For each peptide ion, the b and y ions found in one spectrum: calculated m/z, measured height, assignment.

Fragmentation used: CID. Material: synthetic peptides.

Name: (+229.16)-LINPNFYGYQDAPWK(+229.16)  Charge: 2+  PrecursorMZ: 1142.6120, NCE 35
343.254	11	b1
376.276	32	y1
456.338	20	b2
562.355	15	y2
568.801	9	y7^2
570.381	33	b3
659.408	64	y3
667.434	5	b4
678.843	2	y9^2
730.445	100	y4
781.477	17	b5
809.399	2	y11^2
845.472	20	y5
914.946	9	y13^2
928.545	20	b6
971.488	5	y14^2
973.530	13	y6
1091.609	29	b7
1148.630	3	b8
1193.615	21	y8
1311.693	20	b9
1356.679	18	y9
1439.752	7	b10
1503.747	8	y10
1554.779	78	b11
1617.790	9	y11
1625.816	32	b12
1714.843	23	y12
1722.869	2	b13
1828.886	16	y13
1908.948	7	b14
1941.970	8	y14

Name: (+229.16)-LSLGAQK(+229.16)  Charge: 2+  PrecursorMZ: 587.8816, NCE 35
316.700	4	y4^2
343.254	47	b1
376.276	32	y1
430.286	48	b2
504.334	23	y2
543.370	33	b3
575.371	16	y3
600.392	21	b4
632.393	80	y4
671.429	22	b5
745.477	35	y5
799.488	21	b6
832.509	100	y6

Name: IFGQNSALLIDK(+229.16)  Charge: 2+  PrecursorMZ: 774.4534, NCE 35
261.160	5	b2
318.181	2	b3
376.276	85	y1
446.240	5	b4
451.300	2	y6^2
491.303	91	y2
494.816	2	y7^2
551.837	2	y8^2
560.283	11	b5
604.387	93	y3
615.866	5	y9^2
644.377	25	y10^2
647.315	5	b6
717.471	91	y4
718.352	100	b7
830.555	58	y5
831.436	56	b8
901.592	31	y6
944.520	66	b9
988.624	23	y7
1057.604	26	b10
1102.667	17	y8
1172.631	15	b11
1287.747	3	y10

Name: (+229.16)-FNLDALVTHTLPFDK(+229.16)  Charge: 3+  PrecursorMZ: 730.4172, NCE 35
368.216	1	y4^2
376.276	30	y1
377.239	5	b1
491.282	7	b2
543.811	8	y7^2
604.366	1	b3
638.371	5	y3
643.869	1	y9^2
671.372	54	b10^2
700.411	1	y10^2
719.393	97	b4
735.424	100	y4
776.440	2	b12^2
790.430	8	b5
848.508	26	y5
849.974	14	b13^2
903.514	13	b6
907.488	17	b14^2
949.556	20	y6
1002.582	20	b7
1086.615	8	y7
1103.630	16	b8
1187.662	2	y8

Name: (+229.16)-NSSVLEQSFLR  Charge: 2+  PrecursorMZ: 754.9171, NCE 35
288.203	2	y2
344.213	26	b1
431.245	16	b2
435.271	5	y3
446.748	1	y7^2
518.277	31	b3
522.303	14	y4
539.798	2	y9^2
583.314	3	y10^2
617.346	67	b4
650.362	94	y5
730.430	67	b5
779.405	24	y6
859.472	100	b6
892.489	49	y7
987.531	27	b7
991.557	22	y8
1074.563	21	b8
1078.589	28	y9
1165.621	36	y10
1221.631	21	b9
1334.715	26	b10

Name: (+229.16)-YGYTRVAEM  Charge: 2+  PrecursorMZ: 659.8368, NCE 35
393.234	10	b1
435.737	22	b5^2
449.206	1	y4
450.255	6	b2
485.271	6	b6^2
520.790	18	b7^2
585.311	100	b8^2
605.308	5	y5
613.318	15	b3
706.355	5	y6
714.366	6	b4
869.419	5	y7
870.467	3	b5
926.440	30	y8
1040.573	2	b7

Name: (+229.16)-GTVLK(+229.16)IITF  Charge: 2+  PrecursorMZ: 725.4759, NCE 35
287.192	2	b1
388.239	5	b2
479.328	59	b5^2
487.308	7	b3
531.860	1	y7^2
535.871	100	b6^2
592.413	90	b7^2
600.392	7	b4
642.936	48	b8^2
850.560	8	y5
957.650	3	b5
963.644	8	y6
1062.712	4	y7
1070.734	2	b6
1163.760	2	y8
1183.818	2	b7

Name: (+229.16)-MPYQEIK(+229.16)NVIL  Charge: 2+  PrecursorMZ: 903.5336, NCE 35
361.211	16	b1
458.263	1	b2
529.345	3	y7^2
621.327	2	b3
674.906	6	y9^2
723.432	2	y10^2
731.910	27	b8^2
749.385	4	b4
781.444	85	b9^2
815.555	7	y5
837.986	100	b10^2
878.428	8	b5
928.639	6	y6
991.512	3	b6
1057.682	3	y7
1185.740	3	y8
1348.770	2	b7
1445.857	33	y10

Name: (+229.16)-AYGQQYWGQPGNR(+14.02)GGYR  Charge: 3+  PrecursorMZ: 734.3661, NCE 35
301.207	22	b1
311.675	3	y5^2
338.182	5	y2
368.696	2	y6^2
395.204	9	y3
397.207	2	y7^2
445.733	29	y8^2
452.225	21	y4
464.271	26	b2
509.762	4	y9^2
521.292	22	b3
538.273	24	y10^2
622.342	8	y5
631.313	16	y11^2
649.351	33	b4
776.874	12	y13^2
777.409	91	b5
793.406	3	y7
840.903	4	y14^2
869.414	39	y15^2
875.437	26	b13^2
890.459	13	y8
903.947	5	b14^2
932.458	14	b15^2
940.473	100	b6
950.945	85	y16^2
1013.990	69	b16^2
1018.518	5	y9
1075.539	4	y10
1126.552	14	b7
1183.573	11	b8
1261.619	1	y11
1311.632	21	b9
1408.685	2	b10

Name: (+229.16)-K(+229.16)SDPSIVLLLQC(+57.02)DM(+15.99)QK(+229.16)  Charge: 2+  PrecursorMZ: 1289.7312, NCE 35
587.428	18	b1
651.370	6	y3
674.460	3	b2
789.487	100	b3
973.572	6	b5
1054.486	3	y6
1086.656	9	b6
1167.570	9	y7
1185.724	9	b7
1298.808	6	b8
1393.738	6	y9
1411.892	9	b9
1492.807	3	y10
1524.977	9	b10
1653.035	6	b11
1789.975	39	y13
1928.093	12	b13

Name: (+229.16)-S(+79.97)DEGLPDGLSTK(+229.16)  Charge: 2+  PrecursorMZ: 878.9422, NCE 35
376.276	41	y1
397.169	6	b1
473.774	27	y7^2
477.323	9	y2
512.195	16	b2
530.316	2	y8^2
558.827	3	y9^2
564.355	17	y3
623.348	3	y10^2
641.238	9	b3
677.440	4	y4
680.862	4	y11^2
698.260	12	b4
734.461	100	y5
811.344	66	b5
849.488	19	y6
908.396	2	b6
946.541	71	y7
1023.423	58	b7
1059.625	8	y8
1116.646	19	y9
1193.529	8	b9
1245.689	17	y10
1280.561	3	b10
1360.716	9	y11
1381.609	8	b11

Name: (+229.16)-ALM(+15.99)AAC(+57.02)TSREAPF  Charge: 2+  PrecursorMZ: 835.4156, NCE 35
263.139	16	y2
301.207	11	b1
334.176	3	y3
414.291	12	b2
555.256	1	y10^2
561.327	9	b3
604.310	13	b9^2
619.320	4	y5
628.774	3	y11^2
632.364	7	b4
668.831	36	b10^2
685.316	6	y12^2
703.401	14	b5
704.350	100	b11^2
706.352	16	y6
752.876	37	b12^2
807.400	20	y7
863.432	5	b6
964.479	3	b7
967.430	11	y8
1038.467	11	y9
1051.511	4	b8
1109.504	10	y10
1207.612	1	b9
1256.540	8	y11
1336.655	3	b10
1369.624	8	y12
1407.692	16	b11